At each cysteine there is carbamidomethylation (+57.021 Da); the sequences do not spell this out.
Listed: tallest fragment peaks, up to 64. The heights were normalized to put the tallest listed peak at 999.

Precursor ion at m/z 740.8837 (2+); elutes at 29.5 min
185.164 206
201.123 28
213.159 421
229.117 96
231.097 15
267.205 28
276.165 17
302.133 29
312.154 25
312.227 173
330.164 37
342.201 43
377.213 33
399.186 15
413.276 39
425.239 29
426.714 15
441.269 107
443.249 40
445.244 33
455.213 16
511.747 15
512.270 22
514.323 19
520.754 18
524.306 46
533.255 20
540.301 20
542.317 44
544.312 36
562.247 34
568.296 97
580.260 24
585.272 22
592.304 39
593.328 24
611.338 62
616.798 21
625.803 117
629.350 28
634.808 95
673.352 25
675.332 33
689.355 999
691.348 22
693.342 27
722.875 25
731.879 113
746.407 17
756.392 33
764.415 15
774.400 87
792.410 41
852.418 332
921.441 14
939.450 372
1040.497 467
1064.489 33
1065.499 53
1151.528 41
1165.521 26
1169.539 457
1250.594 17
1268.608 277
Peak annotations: {"a2": 185.164, "internal VE-CO": 201.123, "b2": 213.159, "internal VE": 229.117, "internal ET": 231.097, "y2": 276.165, "internal VET-H2O": 312.154, "b3": 312.227, "internal VET": 330.164, "internal LVE": 342.201, "y3": 377.213, "a4": 413.276, "y7²⁺": 426.714, "b4": 441.269, "internal LVET": 443.249, "y9-H2O²⁺": 511.747, "a5": 514.323, "y9²⁺": 520.754, "b5-H2O": 524.306, "b5": 542.317, "y10²⁺": 585.272, "y5": 592.304, "b6-H2O": 611.338, "y11-H2O²⁺": 625.803, "b6": 629.350, "y11²⁺": 634.808, "y6": 689.355, "y12²⁺": 691.348, "parent-H2O²⁺": 731.879, "a7": 764.415, "b7-H2O": 774.400, "b7": 792.410, "y7": 852.418, "y8-H2O": 921.441, "y8": 939.450, "y9": 1040.497, "y10-H2O": 1151.528, "y10": 1169.539, "y11-H2O": 1250.594, "y11": 1268.608}
Candidate: VLVETSYPSQTTR
Confidence in the match: 0.99
Mods: none
Formula: C64H105N17O23
Monoisotopic mass: 1479.7569 Da
Matched intensity: 88%

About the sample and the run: The sample: run type: standard. Fragmentation = HCD. No biological sample was used; the peptides were synthesised.